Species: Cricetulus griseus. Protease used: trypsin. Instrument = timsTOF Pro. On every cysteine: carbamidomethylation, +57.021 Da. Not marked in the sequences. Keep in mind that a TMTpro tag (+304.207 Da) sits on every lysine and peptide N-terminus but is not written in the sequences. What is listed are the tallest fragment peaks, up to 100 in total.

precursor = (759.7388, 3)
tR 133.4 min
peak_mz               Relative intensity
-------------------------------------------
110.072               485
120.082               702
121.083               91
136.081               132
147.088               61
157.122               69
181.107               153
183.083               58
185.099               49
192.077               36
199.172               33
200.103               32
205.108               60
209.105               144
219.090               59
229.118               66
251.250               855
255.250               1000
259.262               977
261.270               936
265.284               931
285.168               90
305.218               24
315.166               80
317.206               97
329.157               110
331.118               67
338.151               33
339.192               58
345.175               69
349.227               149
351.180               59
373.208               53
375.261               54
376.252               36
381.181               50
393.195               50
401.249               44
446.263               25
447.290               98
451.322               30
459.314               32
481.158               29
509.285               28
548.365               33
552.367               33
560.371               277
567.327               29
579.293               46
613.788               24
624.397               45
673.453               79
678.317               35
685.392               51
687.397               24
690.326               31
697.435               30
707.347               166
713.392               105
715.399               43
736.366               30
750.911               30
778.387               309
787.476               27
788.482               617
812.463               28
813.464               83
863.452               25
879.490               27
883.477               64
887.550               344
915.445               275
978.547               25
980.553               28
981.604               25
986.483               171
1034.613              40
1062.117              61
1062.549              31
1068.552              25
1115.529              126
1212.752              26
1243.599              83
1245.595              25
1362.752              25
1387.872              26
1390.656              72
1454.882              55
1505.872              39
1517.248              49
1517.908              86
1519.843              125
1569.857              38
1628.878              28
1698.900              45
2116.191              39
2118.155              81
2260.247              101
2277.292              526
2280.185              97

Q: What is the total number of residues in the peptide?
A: It has 18 residues.

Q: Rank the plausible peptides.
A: AALLDVFQEAHAQSVSMR
Assignment confidence: 99%
Other candidates: n/a

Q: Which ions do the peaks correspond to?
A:
Imm-H: 110.072
Imm-F: 120.082
QSV internal: 315.166
y(6)-H2O++: 345.175
b(1): 376.252
y(7)-NH3++: 381.181
y(3): 393.195
b(2): 447.290
b(3): 560.371
y(5): 579.293
y(11)-NH3++: 613.788
b(4): 673.453
y(6)-NH3: 690.326
y(6): 707.347
y(13)-H2O++: 736.366
y(7): 778.387
b(5): 788.482
b(6): 887.550
y(8): 915.445
y(9): 986.483
b(7): 1034.613
y(10): 1115.529
y(11): 1243.599
b(10): 1362.752
y(12): 1390.656
b(13): 1698.900

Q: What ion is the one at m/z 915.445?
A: The signal at m/z 915.445 is annotated y(8): the last 8 residues (HAQSVSMR), charge 1+.

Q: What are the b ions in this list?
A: b1, b2, b3, b4, b5, b6, b7, b10 and b13.

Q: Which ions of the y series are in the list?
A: y3, y5, y6, y7, y8, y9, y10, y11 and y12.